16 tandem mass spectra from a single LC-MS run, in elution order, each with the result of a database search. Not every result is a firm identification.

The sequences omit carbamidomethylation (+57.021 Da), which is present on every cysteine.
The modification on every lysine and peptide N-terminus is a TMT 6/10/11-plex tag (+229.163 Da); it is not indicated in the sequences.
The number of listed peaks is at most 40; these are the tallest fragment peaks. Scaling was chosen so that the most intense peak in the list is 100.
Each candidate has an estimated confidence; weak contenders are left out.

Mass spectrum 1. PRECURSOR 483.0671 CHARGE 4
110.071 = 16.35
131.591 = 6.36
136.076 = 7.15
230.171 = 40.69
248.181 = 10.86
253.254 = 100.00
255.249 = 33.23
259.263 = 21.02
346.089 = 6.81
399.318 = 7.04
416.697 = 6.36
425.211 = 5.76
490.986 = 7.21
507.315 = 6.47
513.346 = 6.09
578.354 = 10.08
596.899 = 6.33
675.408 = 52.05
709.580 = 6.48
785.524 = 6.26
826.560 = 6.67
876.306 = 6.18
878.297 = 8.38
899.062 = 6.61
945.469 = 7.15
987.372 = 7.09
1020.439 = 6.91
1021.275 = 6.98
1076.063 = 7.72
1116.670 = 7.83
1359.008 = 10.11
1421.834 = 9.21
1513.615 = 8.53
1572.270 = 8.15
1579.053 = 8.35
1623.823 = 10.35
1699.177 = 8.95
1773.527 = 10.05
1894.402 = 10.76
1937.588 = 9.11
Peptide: KAPAAKPAMK
Reliability: 0.90
Chemical formula: C77[13C]16H161N17[15N]4O19S | Share of listed intensity explained: 22% | Bonds covered: 4 of 9 | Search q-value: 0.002 | Precursor neutral mass: 1928.239 Da
Annotation:
| m/z | ion |
|---|---|
| 230.171 | intact tag |
| 507.315 | y2 |
| 578.354 | y3 |
| 675.408 | y4 |
| 826.560 | b4 |

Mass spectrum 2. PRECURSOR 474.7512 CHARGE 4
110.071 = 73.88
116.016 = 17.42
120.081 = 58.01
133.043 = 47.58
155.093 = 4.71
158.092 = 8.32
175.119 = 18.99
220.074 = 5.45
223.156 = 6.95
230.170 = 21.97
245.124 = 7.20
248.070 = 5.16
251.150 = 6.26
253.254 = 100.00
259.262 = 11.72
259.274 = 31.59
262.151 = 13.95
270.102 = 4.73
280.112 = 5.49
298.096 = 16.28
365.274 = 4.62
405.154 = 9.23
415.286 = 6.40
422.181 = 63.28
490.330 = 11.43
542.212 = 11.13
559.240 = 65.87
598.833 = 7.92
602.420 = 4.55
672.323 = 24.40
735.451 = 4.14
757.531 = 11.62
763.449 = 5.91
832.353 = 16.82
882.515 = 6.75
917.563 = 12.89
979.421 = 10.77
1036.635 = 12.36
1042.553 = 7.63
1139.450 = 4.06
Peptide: GKLCFCLHCSR
Reliability: 0.99
Chemical formula: C75[13C]8H136N22[15N]2O20S3 | Share of listed intensity explained: 68% | Bonds covered: 8 of 10 | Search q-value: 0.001 | Precursor neutral mass: 1894.976 Da
Annotation:
| m/z | ion |
|---|---|
| 110.071 | imm(H) |
| 120.081 | imm(F) |
| 133.043 | imm(C(cam)) |
| 158.092 | y1-NH3 |
| 175.119 | y1 |
| 220.074 | int(CS-CO) |
| 223.156 | int(LH-CO) |
| 230.170 | intact tag |
| 245.124 | y2-NH3 |
| 248.070 | int(CS) |
| 251.150 | int(LH) |
| 262.151 | y2 |
| 270.102 | int(HC-CO) |
| 298.096 | int(HC) |
| 405.154 | y3-NH3 |
| 422.181 | y3 |
| 542.212 | y4-NH3 |
| 559.240 | y4 |
| 672.323 | y5 |
| 757.531 | b3 |
| 832.353 | y6 |
| 917.563 | b4 |
| 979.421 | y7 |
| 1139.450 | y8 |

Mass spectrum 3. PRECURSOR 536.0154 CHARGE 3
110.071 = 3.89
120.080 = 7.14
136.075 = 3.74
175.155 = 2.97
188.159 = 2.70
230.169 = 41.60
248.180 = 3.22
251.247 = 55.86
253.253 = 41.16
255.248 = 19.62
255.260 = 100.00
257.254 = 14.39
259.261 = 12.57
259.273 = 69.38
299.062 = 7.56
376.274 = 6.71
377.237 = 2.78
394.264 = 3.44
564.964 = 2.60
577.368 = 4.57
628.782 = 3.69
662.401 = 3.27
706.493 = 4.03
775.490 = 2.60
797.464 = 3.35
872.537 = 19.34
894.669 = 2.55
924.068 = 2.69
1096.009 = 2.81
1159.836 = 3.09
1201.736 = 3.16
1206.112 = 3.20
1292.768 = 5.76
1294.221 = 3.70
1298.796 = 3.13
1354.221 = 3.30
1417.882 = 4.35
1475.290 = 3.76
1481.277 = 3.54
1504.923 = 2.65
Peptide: FKPLSQAK
Reliability: 0.90
Chemical formula: C67[13C]12H131N14[15N]3O17 | Share of listed intensity explained: 18% | Bonds covered: 5 of 7 | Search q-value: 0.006 | Precursor neutral mass: 1605.024 Da
Annotation:
| m/z | ion |
|---|---|
| 120.080 | imm(F) |
| 230.169 | intact tag |
| 376.274 | y1 |
| 377.237 | b1 |
| 662.401 | y4 |
| 706.493 | a2 |
| 775.490 | y5 |
| 872.537 | y6 |

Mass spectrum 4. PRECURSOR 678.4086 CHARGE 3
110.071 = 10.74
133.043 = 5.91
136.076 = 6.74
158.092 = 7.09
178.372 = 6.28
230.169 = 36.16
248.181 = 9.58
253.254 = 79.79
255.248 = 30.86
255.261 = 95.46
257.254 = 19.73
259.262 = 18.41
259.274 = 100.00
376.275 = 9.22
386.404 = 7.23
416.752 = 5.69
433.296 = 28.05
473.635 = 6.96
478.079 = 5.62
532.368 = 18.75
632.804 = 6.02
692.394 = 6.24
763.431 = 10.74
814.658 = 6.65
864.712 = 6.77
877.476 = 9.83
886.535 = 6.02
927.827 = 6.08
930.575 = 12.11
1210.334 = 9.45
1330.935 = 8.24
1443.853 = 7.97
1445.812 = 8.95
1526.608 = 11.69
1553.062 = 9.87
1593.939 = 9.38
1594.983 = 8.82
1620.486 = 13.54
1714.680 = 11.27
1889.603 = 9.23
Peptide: GKNTALLNACVGK
Reliability: 0.90
Chemical formula: C80[13C]12H160N21[15N]3O24S | Share of listed intensity explained: 20% | Bonds covered: 7 of 12 | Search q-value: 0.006 | Precursor neutral mass: 2032.204 Da
Annotation:
| m/z | ion |
|---|---|
| 133.043 | imm(C(cam)) |
| 230.169 | intact tag |
| 376.275 | y1 |
| 433.296 | y2 |
| 532.368 | y3 |
| 692.394 | y4 |
| 763.431 | y5 |
| 877.476 | y6 |
| 930.575 | b5 |

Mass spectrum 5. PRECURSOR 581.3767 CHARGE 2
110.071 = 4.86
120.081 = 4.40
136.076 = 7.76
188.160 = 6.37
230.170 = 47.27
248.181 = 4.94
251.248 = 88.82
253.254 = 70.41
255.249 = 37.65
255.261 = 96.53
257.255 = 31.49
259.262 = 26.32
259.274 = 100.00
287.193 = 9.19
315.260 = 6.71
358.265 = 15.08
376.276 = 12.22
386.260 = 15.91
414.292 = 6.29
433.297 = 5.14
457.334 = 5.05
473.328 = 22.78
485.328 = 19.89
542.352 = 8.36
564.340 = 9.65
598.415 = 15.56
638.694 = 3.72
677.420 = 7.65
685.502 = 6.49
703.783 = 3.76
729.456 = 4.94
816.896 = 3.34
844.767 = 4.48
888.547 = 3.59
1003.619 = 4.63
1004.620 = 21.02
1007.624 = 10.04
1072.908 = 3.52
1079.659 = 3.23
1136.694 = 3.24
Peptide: GVVLMGK
Reliability: 0.99
Chemical formula: C47[13C]8H98N10[15N]2O12S | Share of listed intensity explained: 22% | Bonds covered: 6 of 6 | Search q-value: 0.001 | Precursor neutral mass: 1160.739 Da
Annotation:
| m/z | ion |
|---|---|
| 230.170 | intact tag |
| 287.193 | b1 |
| 358.265 | a2 |
| 376.276 | y1 |
| 386.260 | b2 |
| 433.297 | y2 |
| 457.334 | a3 |
| 485.328 | b3 |
| 564.340 | y3 |
| 598.415 | b4 |
| 677.420 | y4 |
| 729.456 | b5 |

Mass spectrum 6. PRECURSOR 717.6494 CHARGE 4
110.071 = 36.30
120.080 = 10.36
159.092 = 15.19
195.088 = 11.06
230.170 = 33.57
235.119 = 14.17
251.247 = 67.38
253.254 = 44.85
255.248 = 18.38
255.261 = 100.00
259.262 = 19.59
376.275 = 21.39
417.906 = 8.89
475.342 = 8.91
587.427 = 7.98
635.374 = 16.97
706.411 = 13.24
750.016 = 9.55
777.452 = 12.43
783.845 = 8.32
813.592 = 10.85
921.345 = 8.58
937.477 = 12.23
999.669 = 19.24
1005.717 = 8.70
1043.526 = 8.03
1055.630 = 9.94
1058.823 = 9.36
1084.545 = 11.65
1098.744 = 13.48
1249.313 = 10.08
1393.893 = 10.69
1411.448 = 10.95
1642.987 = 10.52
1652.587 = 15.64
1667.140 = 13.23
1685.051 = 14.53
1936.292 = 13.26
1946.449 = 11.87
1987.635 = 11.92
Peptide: KLIWVPHEQHGFCAACVK
Reliability: 0.99
Chemical formula: C123[13C]12H210N31[15N]3O30S2 | Share of listed intensity explained: 34% | Bonds covered: 11 of 17 | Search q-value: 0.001 | Precursor neutral mass: 2866.568 Da
Annotation:
| m/z | ion |
|---|---|
| 110.071 | imm(H) |
| 120.080 | imm(F) |
| 159.092 | imm(W) |
| 230.170 | intact tag |
| 376.275 | y1 |
| 475.342 | y2 |
| 587.427 | b1 |
| 635.374 | y3 |
| 706.411 | y4 |
| 777.452 | y5 |
| 813.592 | b3 |
| 937.477 | y6 |
| 999.669 | b4 |
| 1084.545 | y7 |
| 1098.744 | b5 |

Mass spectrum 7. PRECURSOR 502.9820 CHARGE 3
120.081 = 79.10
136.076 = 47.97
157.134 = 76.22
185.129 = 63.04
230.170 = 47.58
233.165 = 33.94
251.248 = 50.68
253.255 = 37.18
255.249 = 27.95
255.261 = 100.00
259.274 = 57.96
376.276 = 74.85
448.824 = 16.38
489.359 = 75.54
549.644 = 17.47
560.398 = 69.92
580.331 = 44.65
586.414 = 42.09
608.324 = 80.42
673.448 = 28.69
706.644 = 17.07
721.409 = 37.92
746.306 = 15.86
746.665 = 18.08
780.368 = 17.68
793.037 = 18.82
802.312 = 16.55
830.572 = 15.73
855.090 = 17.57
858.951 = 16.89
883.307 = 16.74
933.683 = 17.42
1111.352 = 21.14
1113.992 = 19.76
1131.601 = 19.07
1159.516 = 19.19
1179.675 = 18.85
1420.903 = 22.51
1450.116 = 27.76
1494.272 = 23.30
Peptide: TNYIISPLK
Reliability: 0.99
Chemical formula: C65[13C]8H121N13[15N]2O18 | Share of listed intensity explained: 33% | Bonds covered: 6 of 8 | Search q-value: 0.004 | Precursor neutral mass: 1505.924 Da
Annotation:
| m/z | ion |
|---|---|
| 136.076 | imm(Y) |
| 230.170 | intact tag |
| 376.276 | y1 |
| 489.359 | y2 |
| 580.331 | a3 |
| 586.414 | y3 |
| 608.324 | b3 |
| 673.448 | y4 |
| 721.409 | b4 |

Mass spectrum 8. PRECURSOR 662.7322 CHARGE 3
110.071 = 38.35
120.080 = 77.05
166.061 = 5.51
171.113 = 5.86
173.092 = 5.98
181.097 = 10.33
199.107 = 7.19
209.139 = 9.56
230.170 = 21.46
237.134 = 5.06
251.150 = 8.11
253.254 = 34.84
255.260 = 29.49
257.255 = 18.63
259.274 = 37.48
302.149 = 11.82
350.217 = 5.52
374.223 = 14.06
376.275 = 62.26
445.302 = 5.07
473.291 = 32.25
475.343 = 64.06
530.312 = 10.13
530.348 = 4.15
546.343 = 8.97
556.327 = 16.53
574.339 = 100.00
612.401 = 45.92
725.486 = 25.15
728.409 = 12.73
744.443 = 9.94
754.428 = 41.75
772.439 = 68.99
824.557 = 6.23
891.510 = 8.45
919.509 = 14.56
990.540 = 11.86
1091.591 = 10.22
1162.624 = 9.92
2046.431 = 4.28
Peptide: GSVTPTFATAVLHVK
Reliability: 0.99
Chemical formula: C86[13C]8H154N20[15N]2O24 | Share of listed intensity explained: 81% | Bonds covered: 12 of 14 | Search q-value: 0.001 | Precursor neutral mass: 1985.175 Da
Annotation:
| m/z | ion |
|---|---|
| 110.071 | imm(H) |
| 120.080 | imm(F) |
| 171.113 | int(AV) |
| 173.092 | int(AT) |
| 181.097 | int(TP-H2O) |
| 199.107 | int(TP) |
| 209.139 | int(HV-CO) |
| 230.170 | intact tag |
| 237.134 | int(HV) |
| 251.150 | int(LH) |
| 350.217 | int(VLH) |
| 374.223 | b2 |
| 376.275 | y1 |
| 473.291 | b3 |
| 475.343 | y2 |
| 546.343 | a4 |
| 556.327 | b4-H2O |
| 574.339 | b4 |
| 612.401 | y3 |
| 725.486 | y4 |
| 744.443 | a6 |
| 754.428 | b6-H2O |
| 772.439 | b6 |
| 824.557 | y5 |
| 891.510 | a7 |
| 919.509 | b7 |
| 990.540 | b8 |
| 1091.591 | b9 |
| 1162.624 | b10 |

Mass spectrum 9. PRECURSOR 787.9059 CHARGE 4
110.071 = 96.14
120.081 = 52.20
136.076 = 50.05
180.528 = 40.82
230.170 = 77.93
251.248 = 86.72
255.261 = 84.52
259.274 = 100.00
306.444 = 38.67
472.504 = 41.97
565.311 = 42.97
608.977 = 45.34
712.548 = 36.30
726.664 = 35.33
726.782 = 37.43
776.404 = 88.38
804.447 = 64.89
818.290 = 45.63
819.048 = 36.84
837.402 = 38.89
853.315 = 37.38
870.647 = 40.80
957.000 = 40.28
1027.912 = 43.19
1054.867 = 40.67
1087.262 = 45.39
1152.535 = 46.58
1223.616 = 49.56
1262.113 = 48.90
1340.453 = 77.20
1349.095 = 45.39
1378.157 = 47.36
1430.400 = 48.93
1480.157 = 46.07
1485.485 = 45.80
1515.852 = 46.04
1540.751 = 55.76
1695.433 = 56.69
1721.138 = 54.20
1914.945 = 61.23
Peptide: VSLSMGHGGKPWVSDFNDPNYVAGR
Reliability: 0.60
Precursor neutral mass: 3147.594 Da
Annotation:
| m/z | ion |
|---|---|
| 110.071 | imm(H) |
| 120.081 | imm(F) |
| 136.076 | imm(Y) |
| 230.170 | intact tag |
| 565.311 | y5 |
| 776.404 | y7 |
| 804.447 | b6 |
| 1152.535 | y10 |

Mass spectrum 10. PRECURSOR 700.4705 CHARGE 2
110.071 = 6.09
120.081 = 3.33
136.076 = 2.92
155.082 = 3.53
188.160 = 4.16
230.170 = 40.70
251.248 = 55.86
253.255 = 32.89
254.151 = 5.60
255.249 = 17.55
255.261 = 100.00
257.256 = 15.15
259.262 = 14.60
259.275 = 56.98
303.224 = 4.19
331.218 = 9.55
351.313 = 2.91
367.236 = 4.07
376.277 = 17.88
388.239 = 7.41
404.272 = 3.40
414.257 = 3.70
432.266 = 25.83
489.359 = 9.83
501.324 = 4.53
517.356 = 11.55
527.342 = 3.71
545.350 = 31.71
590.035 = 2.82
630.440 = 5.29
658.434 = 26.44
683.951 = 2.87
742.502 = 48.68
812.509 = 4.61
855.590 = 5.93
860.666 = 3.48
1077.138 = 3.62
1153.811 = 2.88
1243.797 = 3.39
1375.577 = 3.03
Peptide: TTLLPGVLK
Reliability: 0.99
Chemical formula: C60[13C]8H120N12[15N]2O16 | Share of listed intensity explained: 43% | Bonds covered: 7 of 8 | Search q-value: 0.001 | Precursor neutral mass: 1398.926 Da
Annotation:
| m/z | ion |
|---|---|
| 230.170 | intact tag |
| 254.151 | int(PGV) |
| 303.224 | a1 |
| 331.218 | b1 |
| 367.236 | int(LPGV) |
| 376.277 | y1 |
| 404.272 | a2 |
| 414.257 | b2-H2O |
| 432.266 | b2 |
| 489.359 | y2 |
| 517.356 | a3 |
| 527.342 | b3-H2O |
| 545.350 | b3 |
| 630.440 | a4 |
| 658.434 | b4 |
| 742.502 | y5 |
| 812.509 | b6 |
| 855.590 | y6 |

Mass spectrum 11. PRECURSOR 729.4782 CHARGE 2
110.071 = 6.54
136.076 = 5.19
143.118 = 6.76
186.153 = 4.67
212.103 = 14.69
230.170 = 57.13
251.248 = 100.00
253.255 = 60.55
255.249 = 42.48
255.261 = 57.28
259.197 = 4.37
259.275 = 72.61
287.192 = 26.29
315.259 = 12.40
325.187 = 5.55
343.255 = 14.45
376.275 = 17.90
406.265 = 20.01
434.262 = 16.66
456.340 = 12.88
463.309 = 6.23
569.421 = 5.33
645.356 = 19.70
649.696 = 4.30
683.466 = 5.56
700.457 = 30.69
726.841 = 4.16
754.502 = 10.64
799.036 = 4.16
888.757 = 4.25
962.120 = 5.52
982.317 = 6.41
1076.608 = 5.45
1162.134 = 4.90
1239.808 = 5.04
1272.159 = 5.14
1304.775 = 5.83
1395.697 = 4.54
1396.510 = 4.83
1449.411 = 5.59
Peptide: ILLNAIQSK
Reliability: 0.65
Lower-ranked matches: ILLNALQSK 0.25
The I/L forms fit the peaks equally well.
Precursor neutral mass: 1456.942 Da
Annotation for the first candidate:
| m/z | ion |
|---|---|
| 230.170 | intact tag |
| 315.259 | a1 |
| 343.255 | b1 |
| 376.275 | y1 |
| 456.340 | b2 |
| 463.309 | y2 |
| 569.421 | b3 |
| 683.466 | b4 |
| 754.502 | b5 |

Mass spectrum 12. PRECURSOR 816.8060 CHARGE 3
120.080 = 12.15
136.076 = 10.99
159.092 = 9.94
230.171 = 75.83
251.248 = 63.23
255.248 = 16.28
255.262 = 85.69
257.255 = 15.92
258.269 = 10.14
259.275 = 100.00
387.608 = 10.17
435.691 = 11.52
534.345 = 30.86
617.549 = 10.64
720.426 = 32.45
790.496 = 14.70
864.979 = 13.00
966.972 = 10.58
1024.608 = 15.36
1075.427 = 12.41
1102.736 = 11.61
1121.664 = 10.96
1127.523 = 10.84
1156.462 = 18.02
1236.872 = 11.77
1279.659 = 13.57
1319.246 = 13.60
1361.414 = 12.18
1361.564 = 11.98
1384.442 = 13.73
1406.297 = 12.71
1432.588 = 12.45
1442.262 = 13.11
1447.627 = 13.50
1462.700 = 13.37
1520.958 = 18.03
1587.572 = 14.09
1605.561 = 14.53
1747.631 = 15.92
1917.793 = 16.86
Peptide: EKPPNPSPFYIWGTK
Reliability: 0.90
Chemical formula: C109[13C]12H181N22[15N]3O28 | Share of listed intensity explained: 25% | Bonds covered: 4 of 14 | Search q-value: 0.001 | Precursor neutral mass: 2447.396 Da
Annotation:
| m/z | ion |
|---|---|
| 120.080 | imm(F) |
| 136.076 | imm(Y) |
| 159.092 | imm(W) |
| 230.171 | intact tag |
| 534.345 | y3 |
| 720.426 | y4 |
| 864.979 | b11^2 |
| 1024.608 | b5 |
| 1121.664 | b6 |

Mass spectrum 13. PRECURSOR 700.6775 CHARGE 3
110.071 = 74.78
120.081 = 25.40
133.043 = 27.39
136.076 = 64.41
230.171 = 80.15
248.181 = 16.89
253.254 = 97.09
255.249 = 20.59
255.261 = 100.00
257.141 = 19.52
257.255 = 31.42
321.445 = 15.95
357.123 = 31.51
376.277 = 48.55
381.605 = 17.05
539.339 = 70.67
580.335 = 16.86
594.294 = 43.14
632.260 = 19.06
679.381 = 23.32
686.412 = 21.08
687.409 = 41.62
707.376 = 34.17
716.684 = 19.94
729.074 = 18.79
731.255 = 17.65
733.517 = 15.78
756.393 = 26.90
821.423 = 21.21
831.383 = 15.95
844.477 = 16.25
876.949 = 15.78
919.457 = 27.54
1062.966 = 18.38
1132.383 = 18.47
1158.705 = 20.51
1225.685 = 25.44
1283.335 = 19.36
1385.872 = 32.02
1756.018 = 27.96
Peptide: FCGLGGCSLYGCYK
Reliability: 0.99
Chemical formula: C87[13C]8H144N20[15N]2O25S3 | Share of listed intensity explained: 38% | Bonds covered: 7 of 13 | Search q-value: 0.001 | Precursor neutral mass: 2099.011 Da
Annotation:
| m/z | ion |
|---|---|
| 120.081 | imm(F) |
| 133.043 | imm(C(cam)) |
| 136.076 | imm(Y) |
| 230.171 | intact tag |
| 376.277 | y1 |
| 539.339 | y2 |
| 594.294 | b3 |
| 679.381 | a4 |
| 707.376 | b4 |
| 756.393 | y4 |
| 821.423 | b6 |
| 919.457 | y5 |

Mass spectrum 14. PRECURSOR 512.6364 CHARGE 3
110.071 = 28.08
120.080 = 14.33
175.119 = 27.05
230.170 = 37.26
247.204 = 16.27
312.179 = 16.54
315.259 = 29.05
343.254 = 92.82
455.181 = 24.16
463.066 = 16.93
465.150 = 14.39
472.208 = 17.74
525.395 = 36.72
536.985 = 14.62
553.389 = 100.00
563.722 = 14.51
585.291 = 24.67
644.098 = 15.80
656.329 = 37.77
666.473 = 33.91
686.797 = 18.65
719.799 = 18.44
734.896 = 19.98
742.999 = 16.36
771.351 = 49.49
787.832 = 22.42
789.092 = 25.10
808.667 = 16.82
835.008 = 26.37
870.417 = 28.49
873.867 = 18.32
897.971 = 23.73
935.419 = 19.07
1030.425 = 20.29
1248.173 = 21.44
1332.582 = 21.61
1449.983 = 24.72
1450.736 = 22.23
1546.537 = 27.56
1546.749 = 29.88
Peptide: LPLLVDAICHR
Reliability: 0.99
Chemical formula: C66[13C]4H119N18[15N]O17S | Share of listed intensity explained: 54% | Bonds covered: 9 of 10 | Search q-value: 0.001 | Precursor neutral mass: 1534.887 Da
Annotation:
| m/z | ion |
|---|---|
| 110.071 | imm(H) |
| 175.119 | y1 |
| 230.170 | intact tag |
| 312.179 | y2 |
| 315.259 | a1 |
| 343.254 | b1 |
| 455.181 | y3-NH3 |
| 472.208 | y3 |
| 525.395 | a3 |
| 553.389 | b3 |
| 585.291 | y4 |
| 656.329 | y5 |
| 666.473 | b4 |
| 771.351 | y6 |
| 870.417 | y7 |

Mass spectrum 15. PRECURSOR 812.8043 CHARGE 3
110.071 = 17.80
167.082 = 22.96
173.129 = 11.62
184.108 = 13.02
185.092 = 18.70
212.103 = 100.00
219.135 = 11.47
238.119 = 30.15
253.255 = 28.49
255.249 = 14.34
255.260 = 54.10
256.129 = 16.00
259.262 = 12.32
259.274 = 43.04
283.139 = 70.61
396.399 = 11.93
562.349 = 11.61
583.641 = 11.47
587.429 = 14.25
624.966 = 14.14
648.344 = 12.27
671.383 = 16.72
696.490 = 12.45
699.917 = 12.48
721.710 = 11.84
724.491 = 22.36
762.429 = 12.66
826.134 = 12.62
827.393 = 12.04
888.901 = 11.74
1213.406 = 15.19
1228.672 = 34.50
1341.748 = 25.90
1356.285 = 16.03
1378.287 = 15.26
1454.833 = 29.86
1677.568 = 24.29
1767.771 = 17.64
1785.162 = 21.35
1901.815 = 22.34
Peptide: KHPYDELLPSAIPNAISI
Reliability: 0.90
Chemical formula: C107[13C]8H184N24[15N]2O31 | Share of listed intensity explained: 34% | Bonds covered: 6 of 17 | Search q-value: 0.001 | Precursor neutral mass: 2435.391 Da
Annotation:
| m/z | ion |
|---|---|
| 110.071 | imm(H) |
| 219.135 | y2 |
| 238.119 | int(PSA-H2O) |
| 256.129 | int(PSA) |
| 283.139 | int(PNA) |
| 587.429 | b1 |
| 671.383 | b7^2 |
| 696.490 | a2 |
| 724.491 | b2 |
| 1228.672 | b6 |
| 1341.748 | b7 |
| 1454.833 | b8 |

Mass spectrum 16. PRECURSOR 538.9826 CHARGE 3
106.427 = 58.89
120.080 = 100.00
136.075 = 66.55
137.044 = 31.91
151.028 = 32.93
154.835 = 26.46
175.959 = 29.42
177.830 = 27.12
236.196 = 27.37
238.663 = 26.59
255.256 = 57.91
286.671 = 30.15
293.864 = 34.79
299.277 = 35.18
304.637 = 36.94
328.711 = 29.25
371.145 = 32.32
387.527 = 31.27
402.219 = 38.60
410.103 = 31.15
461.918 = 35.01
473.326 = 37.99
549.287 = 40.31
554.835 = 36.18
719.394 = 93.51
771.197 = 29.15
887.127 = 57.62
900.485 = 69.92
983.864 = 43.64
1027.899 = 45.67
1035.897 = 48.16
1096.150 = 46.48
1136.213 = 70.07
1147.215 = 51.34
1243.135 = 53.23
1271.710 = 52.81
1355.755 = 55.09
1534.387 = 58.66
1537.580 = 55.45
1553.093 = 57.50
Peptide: GDFIGIFYPK
Reliability: 0.90
Chemical formula: C74[13C]8H121N13[15N]2O18 | Share of listed intensity explained: 21% | Bonds covered: 4 of 9 | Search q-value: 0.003 | Precursor neutral mass: 1613.926 Da
Annotation:
| m/z | ion |
|---|---|
| 120.080 | imm(F) |
| 136.075 | imm(Y) |
| 402.219 | b2 |
| 473.326 | y2 |
| 549.287 | b3 |
| 719.394 | b5 |

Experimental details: In terms of species, the sample is from Mytilus galloprovincialis. Sample conditions: run type: fraction series; material: hemocytes; tmt mix: 5 control and 5 Vibrio splendidus infected pools; fraction: high pH fraction 8. Digested with trypsin. Tandem mass spectra were obtained on LTQ Orbitrap Elite.